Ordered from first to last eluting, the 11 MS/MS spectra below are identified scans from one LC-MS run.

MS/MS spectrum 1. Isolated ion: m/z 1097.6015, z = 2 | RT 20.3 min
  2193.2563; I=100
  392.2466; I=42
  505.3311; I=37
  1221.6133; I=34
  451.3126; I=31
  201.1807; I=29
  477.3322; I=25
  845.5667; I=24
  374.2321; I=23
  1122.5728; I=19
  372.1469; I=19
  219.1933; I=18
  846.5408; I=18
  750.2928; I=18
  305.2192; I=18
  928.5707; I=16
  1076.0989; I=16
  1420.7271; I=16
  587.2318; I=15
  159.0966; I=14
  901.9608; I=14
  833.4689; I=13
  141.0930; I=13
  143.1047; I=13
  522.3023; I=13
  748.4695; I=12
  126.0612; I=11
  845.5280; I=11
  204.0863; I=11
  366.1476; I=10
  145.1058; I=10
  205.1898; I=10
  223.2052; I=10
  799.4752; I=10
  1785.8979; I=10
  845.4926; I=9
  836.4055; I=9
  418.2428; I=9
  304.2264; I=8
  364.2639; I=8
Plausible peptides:
1) [iTRAQ8plex]-SLPATAQVASQQGEYLAR (very likely)
Monoisotopic mass: 2193.1696 Da
Residues whose order the peaks leave open: P3-T5, A9-E14, Y15-R18
Ions assigned: 392.2466 = b1; 505.3311 = b2; 1221.6133 = y11; 477.3322 = a2; 1122.5728 = y10; 1420.7271 = y13; 901.9608 = y17^2; 522.3023 = y4; 1785.8979 = y17-NH3; 845.4926 = b6

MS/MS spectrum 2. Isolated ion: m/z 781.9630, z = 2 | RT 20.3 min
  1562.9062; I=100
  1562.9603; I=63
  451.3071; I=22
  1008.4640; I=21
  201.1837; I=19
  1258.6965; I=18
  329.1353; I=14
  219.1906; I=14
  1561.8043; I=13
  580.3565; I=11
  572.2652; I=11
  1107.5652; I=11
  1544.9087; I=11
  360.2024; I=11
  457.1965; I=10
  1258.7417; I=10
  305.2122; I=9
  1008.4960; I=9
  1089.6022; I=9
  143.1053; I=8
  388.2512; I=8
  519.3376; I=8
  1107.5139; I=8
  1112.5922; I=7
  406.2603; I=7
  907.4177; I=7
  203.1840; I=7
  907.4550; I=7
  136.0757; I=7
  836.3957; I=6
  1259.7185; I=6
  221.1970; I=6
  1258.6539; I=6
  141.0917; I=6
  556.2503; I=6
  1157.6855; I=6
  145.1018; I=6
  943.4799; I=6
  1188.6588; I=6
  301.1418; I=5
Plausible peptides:
1) [iTRAQ8plex]-TLSTYLEK[iTRAQ8plex] (very likely)
Monoisotopic mass: 1561.9177 Da
Residues whose order the peaks leave open: S3-L6
Ions assigned: 1562.9062 = p; 451.3071 = y1; 580.3565 = y2; 305.2122 = tag ion; 519.3376 = b2; 1112.5922 = b7; 406.2603 = b1; 136.0757 = imm. Y; 1157.6855 = y7

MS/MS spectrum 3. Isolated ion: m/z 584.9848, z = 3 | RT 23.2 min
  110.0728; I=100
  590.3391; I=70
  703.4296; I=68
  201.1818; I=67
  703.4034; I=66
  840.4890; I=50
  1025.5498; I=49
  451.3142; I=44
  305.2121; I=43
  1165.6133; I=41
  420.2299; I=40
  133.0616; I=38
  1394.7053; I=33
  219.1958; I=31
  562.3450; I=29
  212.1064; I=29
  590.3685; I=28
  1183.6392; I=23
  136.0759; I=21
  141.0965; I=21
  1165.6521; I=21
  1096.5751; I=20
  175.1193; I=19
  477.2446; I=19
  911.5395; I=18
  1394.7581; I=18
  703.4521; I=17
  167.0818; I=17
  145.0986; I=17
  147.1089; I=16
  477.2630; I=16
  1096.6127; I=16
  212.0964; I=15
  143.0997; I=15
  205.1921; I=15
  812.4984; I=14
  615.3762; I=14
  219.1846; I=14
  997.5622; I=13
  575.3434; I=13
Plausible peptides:
1) [iTRAQ8plex]-DGLLHANASPNLLN (near certain)
Monoisotopic mass: 1751.9473 Da
Residues whose order the peaks leave open: D1-G2, P10-N11
Ions assigned: 110.0728 = imm. H; 590.3391 = b3; 703.4296 = b4; 840.4890 = b5; 1025.5498 = b7; 305.2121 = tag ion; 1165.6133 = b9-H2O; 133.0616 = y1; 562.3450 = a3; 1183.6392 = b9; 911.5395 = b6; 1394.7581 = b11; 477.2630 = b2; 1096.6127 = b8; 812.4984 = a5

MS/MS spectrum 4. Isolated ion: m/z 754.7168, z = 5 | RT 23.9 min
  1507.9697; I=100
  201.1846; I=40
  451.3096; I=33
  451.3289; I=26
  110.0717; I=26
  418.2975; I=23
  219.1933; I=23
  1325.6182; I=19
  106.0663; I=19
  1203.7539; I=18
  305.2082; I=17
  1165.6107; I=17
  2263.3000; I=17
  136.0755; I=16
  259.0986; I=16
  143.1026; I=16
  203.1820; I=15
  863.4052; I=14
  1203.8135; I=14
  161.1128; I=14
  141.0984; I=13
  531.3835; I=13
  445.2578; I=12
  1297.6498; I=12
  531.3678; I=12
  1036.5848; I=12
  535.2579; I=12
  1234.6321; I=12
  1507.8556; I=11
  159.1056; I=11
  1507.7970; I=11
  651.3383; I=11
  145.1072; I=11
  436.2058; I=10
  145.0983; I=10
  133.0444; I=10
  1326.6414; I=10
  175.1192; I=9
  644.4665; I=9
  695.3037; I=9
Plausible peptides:
1) [iTRAQ8plex]-RAPPYFEC[Carbamidomethyl]VC[Carbamidomethyl]VDTFDHC[Carbamidomethyl]PASC[Carbamidomethyl]NSC[Carbamidomethyl]VC[Carbamidomethyl]TR (very likely)
Monoisotopic mass: 3768.5977 Da
Residues whose order the peaks leave open: R1-Y5, C8-S23, C26-T27
Ions assigned: 110.0717 = imm. H; 1165.6107 = b7; 136.0755 = imm. Y; 445.2578 = b5^2; 1036.5848 = b6; 535.2579 = y4; 436.2058 = y3; 175.1192 = y1; 695.3037 = y5

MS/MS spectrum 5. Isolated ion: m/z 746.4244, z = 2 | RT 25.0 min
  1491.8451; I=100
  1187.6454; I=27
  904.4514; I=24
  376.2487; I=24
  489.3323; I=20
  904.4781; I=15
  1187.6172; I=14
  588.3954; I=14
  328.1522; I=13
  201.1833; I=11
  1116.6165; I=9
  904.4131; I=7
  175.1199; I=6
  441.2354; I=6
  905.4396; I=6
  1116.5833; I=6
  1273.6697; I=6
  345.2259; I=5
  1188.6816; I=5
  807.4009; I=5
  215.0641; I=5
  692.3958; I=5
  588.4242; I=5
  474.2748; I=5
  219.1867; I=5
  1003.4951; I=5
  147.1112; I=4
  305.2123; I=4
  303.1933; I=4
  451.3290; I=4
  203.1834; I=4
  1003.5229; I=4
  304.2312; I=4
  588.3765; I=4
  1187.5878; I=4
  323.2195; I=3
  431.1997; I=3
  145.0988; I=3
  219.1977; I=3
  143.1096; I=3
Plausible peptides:
1) [iTRAQ8plex]-ALVPGFEEGIR (near certain)
Monoisotopic mass: 1490.8400 Da
Residues whose order the peaks leave open: G5-E7, G9-I10
Ions assigned: 1491.8451 = p; 904.4514 = y8; 376.2487 = b1; 489.3323 = b2; 588.3954 = b3; 1116.6165 = y10; 175.1199 = y1; 345.2259 = y3; 807.4009 = y7; 474.2748 = y4; 305.2123 = tag ion; 1003.5229 = y9

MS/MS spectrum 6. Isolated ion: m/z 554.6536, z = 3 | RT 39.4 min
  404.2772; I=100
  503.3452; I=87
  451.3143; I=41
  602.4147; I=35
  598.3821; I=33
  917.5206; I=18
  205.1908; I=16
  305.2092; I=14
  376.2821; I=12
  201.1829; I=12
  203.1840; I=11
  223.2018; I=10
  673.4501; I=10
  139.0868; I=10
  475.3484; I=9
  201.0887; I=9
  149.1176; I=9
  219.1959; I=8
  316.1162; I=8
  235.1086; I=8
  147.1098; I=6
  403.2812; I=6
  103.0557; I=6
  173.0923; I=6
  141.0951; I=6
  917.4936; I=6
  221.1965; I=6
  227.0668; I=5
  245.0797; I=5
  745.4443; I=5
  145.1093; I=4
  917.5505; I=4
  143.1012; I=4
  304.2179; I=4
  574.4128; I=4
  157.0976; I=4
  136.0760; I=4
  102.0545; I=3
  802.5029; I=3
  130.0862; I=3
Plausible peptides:
1) [iTRAQ8plex]-VVVAEDFFK[iTRAQ8plex] (near certain)
Monoisotopic mass: 1660.9650 Da
Residues whose order the peaks leave open: none
Ions assigned: 404.2772 = b1; 503.3452 = b2; 451.3143 = y1; 602.4147 = b3; 598.3821 = y2; 917.5206 = b6; 305.2092 = tag ion; 376.2821 = a1; 673.4501 = b4; 475.3484 = a2; 745.4443 = y3; 574.4128 = a3; 102.0545 = imm. E; 802.5029 = b5

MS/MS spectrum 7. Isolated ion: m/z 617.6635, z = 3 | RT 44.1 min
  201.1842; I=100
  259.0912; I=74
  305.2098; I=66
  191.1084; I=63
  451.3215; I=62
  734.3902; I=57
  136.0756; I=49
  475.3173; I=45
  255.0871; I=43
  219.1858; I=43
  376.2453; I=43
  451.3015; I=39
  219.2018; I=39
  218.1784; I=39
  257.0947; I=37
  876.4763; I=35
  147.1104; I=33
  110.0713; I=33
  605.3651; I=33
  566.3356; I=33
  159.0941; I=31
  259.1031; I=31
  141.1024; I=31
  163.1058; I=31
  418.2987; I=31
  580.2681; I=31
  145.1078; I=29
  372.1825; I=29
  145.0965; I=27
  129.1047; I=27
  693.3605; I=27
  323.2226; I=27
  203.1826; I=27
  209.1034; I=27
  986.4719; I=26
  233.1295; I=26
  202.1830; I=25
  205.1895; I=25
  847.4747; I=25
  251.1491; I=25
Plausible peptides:
1) [iTRAQ8plex]-ATQEIQMLTNELR (very likely)
Monoisotopic mass: 1849.9875 Da
Residues whose order the peaks leave open: T2-E4, Q6-R13
Ions assigned: 305.2098 = tag ion; 734.3902 = b4; 376.2453 = b1; 847.4747 = b5

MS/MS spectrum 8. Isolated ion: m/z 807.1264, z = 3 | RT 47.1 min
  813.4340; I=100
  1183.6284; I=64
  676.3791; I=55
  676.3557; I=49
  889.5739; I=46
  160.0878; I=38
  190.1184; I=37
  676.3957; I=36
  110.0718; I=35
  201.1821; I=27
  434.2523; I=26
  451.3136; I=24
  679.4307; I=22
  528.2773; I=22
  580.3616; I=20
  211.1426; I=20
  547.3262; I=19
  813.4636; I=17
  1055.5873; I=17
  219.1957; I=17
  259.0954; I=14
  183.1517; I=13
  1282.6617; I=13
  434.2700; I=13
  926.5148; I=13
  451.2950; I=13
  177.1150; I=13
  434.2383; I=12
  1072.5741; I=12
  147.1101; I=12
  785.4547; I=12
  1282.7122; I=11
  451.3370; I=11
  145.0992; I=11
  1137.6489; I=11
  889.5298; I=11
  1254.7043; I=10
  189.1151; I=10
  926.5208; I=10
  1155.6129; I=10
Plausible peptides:
1) [iTRAQ8plex]-ELEHIEQVFTPLVEK[iTRAQ8plex] (near certain)
Monoisotopic mass: 2418.3620 Da
Residues whose order the peaks leave open: L2-E3, F9-T10, P11-L12
Ions assigned: 813.4340 = b4; 1183.6284 = b7; 676.3791 = b3; 889.5739 = y5; 110.0718 = imm. H; 434.2523 = b1; 451.3136 = y1; 679.4307 = y3; 528.2773 = b6^2; 580.3616 = y2; 211.1426 = int PL; 1055.5873 = b6; 1282.7122 = b8; 1254.7043 = a8; 926.5208 = b5

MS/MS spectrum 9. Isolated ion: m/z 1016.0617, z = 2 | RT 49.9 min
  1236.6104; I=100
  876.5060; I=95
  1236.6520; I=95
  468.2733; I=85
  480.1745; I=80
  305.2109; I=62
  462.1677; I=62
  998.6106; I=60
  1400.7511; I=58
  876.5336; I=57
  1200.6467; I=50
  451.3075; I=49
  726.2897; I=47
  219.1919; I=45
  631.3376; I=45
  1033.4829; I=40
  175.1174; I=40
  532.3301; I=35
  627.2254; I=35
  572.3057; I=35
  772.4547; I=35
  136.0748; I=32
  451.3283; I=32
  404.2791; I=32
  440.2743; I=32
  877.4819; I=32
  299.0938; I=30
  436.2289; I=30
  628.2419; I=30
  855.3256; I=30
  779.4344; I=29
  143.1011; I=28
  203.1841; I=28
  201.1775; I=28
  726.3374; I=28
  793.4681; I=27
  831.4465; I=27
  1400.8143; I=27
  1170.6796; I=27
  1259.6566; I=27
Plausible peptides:
1) [iTRAQ8plex]-YYSLSDLLTVSNPVR (very likely)
Monoisotopic mass: 2030.0991 Da
Residues whose order the peaks leave open: S3-L4, S5-D6, T9-V10, S11-V14
Ions assigned: 468.2733 = b1; 305.2109 = tag ion; 998.6106 = y9; 1400.7511 = y13; 1200.6467 = y11; 631.3376 = b2; 175.1174 = y1; 572.3057 = y5; 136.0748 = imm. Y; 440.2743 = a1; 831.4465 = b4; 1259.6566 = b8

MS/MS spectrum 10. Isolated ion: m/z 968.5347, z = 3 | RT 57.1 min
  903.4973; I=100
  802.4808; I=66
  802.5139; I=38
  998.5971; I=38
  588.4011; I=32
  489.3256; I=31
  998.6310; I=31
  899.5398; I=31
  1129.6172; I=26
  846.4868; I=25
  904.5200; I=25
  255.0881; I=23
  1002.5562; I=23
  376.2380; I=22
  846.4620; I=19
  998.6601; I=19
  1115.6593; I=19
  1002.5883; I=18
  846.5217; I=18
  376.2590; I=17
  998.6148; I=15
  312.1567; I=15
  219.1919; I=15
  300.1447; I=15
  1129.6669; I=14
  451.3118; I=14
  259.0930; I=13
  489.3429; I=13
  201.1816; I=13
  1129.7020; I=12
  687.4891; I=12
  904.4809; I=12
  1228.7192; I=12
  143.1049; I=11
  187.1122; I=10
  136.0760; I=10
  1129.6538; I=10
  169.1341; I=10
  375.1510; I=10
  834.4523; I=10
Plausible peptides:
1) [iTRAQ8plex]-AIVVDPVMVSTSADVLVGPSVLAGFR (very likely)
Monoisotopic mass: 2902.6145 Da
Residues whose order the peaks leave open: A1-I2, V4-P6, S10-V15, P19-R26
Ions assigned: 903.4973 = y9; 588.4011 = b3; 489.3256 = b2; 899.5398 = b6; 846.4868 = y8; 1115.6593 = y11; 1002.5883 = y10; 998.6148 = b7; 312.1567 = int VDP; 1228.7192 = b9; 1129.6538 = b8; 375.1510 = int TSAD

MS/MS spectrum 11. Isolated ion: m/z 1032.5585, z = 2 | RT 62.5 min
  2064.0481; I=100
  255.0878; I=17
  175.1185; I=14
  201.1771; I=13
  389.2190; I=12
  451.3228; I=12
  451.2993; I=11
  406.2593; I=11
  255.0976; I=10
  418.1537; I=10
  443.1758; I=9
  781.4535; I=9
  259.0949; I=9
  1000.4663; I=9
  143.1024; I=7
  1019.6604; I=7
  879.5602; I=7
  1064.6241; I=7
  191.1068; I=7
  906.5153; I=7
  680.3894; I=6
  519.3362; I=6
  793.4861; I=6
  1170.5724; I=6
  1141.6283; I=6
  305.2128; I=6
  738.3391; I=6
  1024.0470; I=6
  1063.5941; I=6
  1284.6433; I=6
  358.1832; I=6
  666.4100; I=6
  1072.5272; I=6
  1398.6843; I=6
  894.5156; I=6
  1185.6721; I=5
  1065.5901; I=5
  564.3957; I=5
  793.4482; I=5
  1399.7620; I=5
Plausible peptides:
1) [iTRAQ8plex]-TLFDIVAYVYADVDR (near certain)
Monoisotopic mass: 2063.0882 Da
Residues whose order the peaks leave open: D4-I5, V6-A7, Y8-V9, Y10-D14
Ions assigned: 175.1185 = y1; 406.2593 = b1; 1000.4663 = y8; 1064.6241 = b7; 519.3362 = b2; 1170.5724 = y10; 305.2128 = tag ion; 738.3391 = y6; 666.4100 = b3; 1398.6843 = y12; 894.5156 = b5

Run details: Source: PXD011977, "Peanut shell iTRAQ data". The material is from Arachis hypogaea. Protease for the digest: trypsin. Measurements were performed with TripleTOF 5600 as the instrument.